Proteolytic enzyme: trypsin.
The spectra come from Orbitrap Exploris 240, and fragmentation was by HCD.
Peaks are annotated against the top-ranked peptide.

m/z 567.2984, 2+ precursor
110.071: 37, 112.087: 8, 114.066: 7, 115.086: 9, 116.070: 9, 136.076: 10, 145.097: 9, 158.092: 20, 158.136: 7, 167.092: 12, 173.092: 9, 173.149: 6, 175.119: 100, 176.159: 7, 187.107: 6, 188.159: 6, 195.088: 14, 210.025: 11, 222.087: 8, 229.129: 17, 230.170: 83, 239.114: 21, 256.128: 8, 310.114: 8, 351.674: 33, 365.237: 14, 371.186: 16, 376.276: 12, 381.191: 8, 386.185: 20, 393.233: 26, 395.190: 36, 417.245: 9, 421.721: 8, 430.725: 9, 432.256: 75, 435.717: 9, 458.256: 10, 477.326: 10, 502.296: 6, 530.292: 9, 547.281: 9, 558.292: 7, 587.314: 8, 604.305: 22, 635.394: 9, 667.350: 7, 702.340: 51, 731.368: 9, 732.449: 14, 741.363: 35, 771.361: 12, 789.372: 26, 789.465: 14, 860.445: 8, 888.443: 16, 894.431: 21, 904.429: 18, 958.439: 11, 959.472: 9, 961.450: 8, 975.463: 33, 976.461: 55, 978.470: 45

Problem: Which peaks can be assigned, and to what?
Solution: 175.12 = y1+ +R, 432.26 = y4+ +SVA, 547.28 = y5+ +D, 604.31 = y6+ +G, 741.36 = y7+ +H, 371.19 = y7++, 393.23 = b1+ +(tmt)-Y, 530.29 = b2+ +H, 587.31 = b3+ +G, 702.34 = b4+ +D, 351.67 = b4++, 789.37 = b5+ +S, 395.19 = b5++, 888.44 = b6+ +V, 959.47 = b7+ +A, 158.09 = y1-NH3+, 229.13 = y2-NH3+, 771.36 = b5-H2O+, 386.19 = b5-H2O++, 435.72 = b6-H2O++, 365.24 = a1+, 502.30 = a2+, 860.45 = a6+, 558.29 = parent-H2O++, 167.09 = int HG-CO, 187.11 = int SV, 195.09 = int HG, 310.11 = int HGD, 110.07 = Imm-H, 112.09 = Imm-R-NH3, 136.08 = Imm-Y, 230.17 = intact tag

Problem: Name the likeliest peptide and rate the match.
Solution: (tmt)-YHGDSVAR
Match probability: 0.99